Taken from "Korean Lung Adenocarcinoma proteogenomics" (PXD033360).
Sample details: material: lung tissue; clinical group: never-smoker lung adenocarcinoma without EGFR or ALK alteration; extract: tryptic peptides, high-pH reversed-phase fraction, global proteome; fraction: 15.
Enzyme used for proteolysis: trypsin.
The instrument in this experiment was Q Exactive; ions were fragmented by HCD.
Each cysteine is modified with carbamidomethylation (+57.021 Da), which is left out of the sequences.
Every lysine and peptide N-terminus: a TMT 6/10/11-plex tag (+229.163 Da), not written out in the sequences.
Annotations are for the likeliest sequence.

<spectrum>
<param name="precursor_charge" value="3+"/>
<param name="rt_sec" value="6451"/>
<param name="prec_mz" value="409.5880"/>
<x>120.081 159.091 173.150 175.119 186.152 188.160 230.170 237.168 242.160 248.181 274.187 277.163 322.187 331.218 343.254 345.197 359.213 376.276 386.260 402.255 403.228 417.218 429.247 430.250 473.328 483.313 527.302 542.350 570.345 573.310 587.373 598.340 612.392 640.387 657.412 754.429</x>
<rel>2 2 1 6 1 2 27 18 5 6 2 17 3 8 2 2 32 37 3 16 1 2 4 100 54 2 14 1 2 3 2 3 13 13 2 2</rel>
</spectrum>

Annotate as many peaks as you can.
mz,ion
230.170,cleaved tag
237.168,y2^2+
331.218,a1
359.213,b1
376.276,y1
402.255,a2
430.250,b2
473.328,y2
527.302,b3
570.345,y3-NH3
587.373,y3
612.392,a4
640.387,b4
754.429,b5

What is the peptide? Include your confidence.
EAPLNPK
Certainty: 0.99
Alternatives: none

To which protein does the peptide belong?
Actin, cytoplasmic 2 (ACTG1, P63261), residues 107 to 113; the same sequence is also encoded elsewhere (other genes: 11).